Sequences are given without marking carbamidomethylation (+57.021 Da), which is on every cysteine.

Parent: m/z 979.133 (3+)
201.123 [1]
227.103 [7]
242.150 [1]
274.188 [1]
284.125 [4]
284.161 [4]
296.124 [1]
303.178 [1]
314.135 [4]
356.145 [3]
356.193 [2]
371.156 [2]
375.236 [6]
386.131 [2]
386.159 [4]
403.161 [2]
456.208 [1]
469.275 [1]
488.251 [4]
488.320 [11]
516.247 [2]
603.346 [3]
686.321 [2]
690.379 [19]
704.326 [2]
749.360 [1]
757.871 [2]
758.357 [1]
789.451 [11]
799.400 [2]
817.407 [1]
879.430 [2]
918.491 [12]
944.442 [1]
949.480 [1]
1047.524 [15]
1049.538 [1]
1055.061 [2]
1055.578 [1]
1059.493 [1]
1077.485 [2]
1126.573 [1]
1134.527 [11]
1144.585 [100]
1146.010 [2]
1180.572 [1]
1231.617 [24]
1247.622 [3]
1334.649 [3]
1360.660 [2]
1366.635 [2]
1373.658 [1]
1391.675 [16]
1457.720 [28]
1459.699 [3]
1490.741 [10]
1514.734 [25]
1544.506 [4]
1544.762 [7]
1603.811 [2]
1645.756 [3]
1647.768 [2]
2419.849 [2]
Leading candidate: TSLWTDISDGLTMGPESPEEVSDITVR
Posterior probability: 99%
Modifications: none
Calculated mass: 2934.3804 Da
Backbone bonds with an ion: 16 of 26
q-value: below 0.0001
Neutral mass: 2934.377 Da
Order taken from the database: T1-W4, T5-D6, S8-M13, V26-R27
Assignments:
* 201.123 = internal SL
* 227.103 = internal PE
* 274.188 = y_2
* 284.125 = internal GPE
* 284.161 = b_3-H2O
* 296.124 = internal PES-H2O
* 314.135 = internal PES
* 356.145 = internal PEE
* 371.156 = internal GPES
* 375.236 = y_3
* 403.161 = internal WTD
* 488.251 = b_4
* 488.320 = y_4
* 516.247 = internal LWTD
* 603.346 = y_5
* 686.321 = b_6-H2O
* 690.379 = y_6
* 704.326 = b_6
* 749.360 = y_14-NH3++
* 757.871 = y_14++
* 789.451 = y_7
* 799.400 = b_7-H2O
* 817.407 = b_7
* 918.491 = y_8
* 1047.524 = y_9
* 1126.573 = y_10-H2O
* 1144.585 = y_10
* 1231.617 = y_11
* 1360.660 = y_12
* 1457.720 = y_13
* 1514.734 = y_14

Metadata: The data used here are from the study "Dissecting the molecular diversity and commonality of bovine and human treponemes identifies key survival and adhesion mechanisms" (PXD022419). Recorded for this sample: organism: Treponema phagedenis; material: cell pellet. Proteins were digested with trypsin. Run on Q Exactive.